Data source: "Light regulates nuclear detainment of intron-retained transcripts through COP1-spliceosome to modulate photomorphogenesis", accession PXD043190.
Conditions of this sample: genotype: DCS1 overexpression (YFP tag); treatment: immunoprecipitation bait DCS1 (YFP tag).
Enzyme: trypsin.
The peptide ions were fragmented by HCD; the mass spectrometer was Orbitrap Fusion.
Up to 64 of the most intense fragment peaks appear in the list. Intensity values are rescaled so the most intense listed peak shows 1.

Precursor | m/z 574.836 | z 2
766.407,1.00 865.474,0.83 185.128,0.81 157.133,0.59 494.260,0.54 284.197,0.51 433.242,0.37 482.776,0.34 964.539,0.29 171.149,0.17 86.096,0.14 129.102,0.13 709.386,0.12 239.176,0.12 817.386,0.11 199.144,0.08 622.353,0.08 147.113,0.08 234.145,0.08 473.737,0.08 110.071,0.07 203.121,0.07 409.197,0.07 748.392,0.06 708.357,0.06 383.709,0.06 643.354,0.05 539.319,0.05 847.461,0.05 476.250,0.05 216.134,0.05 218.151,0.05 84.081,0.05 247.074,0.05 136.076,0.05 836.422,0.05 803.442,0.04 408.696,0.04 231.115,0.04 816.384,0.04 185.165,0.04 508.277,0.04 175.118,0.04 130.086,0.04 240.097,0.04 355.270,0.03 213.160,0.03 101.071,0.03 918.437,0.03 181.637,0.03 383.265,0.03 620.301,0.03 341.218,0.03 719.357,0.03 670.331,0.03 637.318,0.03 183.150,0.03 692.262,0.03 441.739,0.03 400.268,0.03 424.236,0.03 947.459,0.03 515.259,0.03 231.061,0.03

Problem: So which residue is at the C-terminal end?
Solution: K, lysine.

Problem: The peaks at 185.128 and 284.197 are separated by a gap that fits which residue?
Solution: Observed difference: 99.069. Matching residue: valine (V). Residue mass: 99.068.

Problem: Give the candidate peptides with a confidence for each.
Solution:
1. ALVVGSKPYSK (0.99)

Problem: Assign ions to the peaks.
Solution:
- 147.113: y(1)
- 234.145: y(2)
- 494.260: y(4)
- 622.353: y(5)
- 709.386: y(6)
- 766.407: y(7)
- 383.709: y(7)++
- 865.474: y(8)
- 433.242: y(8)++
- 964.539: y(9)
- 482.776: y(9)++
- 539.319: y(10)++
- 185.128: b(2)
- 284.197: b(3)
- 383.265: b(4)
- 129.102: y(1)-H2O
- 130.086: y(1)-NH3
- 216.134: y(2)-H2O
- 476.250: y(4)-H2O
- 748.392: y(7)-H2O
- 847.461: y(8)-H2O
- 424.236: y(8)-H2O++
- 157.133: a(2)
- 355.270: a(4)
- 171.149: int(VV-CO)
- 185.165: int(LV-CO)
- 199.144: int(VV)
- 213.160: int(LV)
- 84.081: imm K-NH3
- 86.096: imm L/I
- 136.076: imm Y

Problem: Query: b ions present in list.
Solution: b2, b3 and b4.

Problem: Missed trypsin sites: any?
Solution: None present.